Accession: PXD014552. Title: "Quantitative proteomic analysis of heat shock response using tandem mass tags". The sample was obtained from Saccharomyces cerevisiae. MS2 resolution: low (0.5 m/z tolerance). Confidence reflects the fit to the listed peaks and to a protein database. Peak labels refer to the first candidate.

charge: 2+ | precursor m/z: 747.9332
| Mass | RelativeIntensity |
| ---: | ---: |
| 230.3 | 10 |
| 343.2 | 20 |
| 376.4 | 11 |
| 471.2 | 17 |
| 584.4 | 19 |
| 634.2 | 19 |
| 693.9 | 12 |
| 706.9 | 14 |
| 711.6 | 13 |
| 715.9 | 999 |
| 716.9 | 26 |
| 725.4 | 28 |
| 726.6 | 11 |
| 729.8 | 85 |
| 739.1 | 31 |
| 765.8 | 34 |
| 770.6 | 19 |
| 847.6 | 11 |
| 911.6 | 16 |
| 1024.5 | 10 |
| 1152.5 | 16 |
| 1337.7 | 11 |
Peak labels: no ion series assigned
Assignment: unassigned